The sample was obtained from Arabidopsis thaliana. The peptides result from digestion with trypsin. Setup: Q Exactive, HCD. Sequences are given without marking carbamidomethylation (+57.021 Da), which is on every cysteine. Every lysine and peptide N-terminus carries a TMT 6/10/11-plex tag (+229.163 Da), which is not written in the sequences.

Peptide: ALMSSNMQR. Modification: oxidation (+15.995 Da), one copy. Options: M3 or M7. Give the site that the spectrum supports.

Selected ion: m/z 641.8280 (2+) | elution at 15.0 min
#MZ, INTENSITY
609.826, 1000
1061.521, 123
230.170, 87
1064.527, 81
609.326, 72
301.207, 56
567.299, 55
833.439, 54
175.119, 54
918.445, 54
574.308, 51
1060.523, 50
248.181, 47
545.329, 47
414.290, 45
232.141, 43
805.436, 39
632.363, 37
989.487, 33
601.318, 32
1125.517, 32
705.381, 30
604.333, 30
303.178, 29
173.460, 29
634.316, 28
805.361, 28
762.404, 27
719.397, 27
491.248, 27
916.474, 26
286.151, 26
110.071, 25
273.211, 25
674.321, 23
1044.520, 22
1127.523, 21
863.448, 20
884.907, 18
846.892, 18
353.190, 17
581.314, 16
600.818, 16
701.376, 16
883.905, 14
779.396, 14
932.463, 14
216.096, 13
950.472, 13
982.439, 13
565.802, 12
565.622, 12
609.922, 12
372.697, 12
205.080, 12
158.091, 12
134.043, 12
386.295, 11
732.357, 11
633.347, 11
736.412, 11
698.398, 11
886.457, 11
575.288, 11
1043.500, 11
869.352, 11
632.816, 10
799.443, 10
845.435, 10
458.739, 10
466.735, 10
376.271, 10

The location is M7: ALMSSNM[Oxidation]QR. b3 at 545.329, b4 at 632.363 and b6 at 833.439 will fit M7 but will not fit M3.

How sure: high, 99%
Annotated peaks:
158.091 y1-17
175.119 y1
230.170 cleaved tag
273.211 a1
286.151 y2-17
301.207 b1
303.178 y2
386.295 a2
414.290 b2
545.329 b3
609.826 prec-64(2+)
632.363 b4
632.816 prec-18(2+)
674.321 y6-64
701.376 b5-18
719.397 b5
805.361 y7-64
833.439 b6
869.352 y7
916.474 b7-64
918.445 y8-64
982.439 y8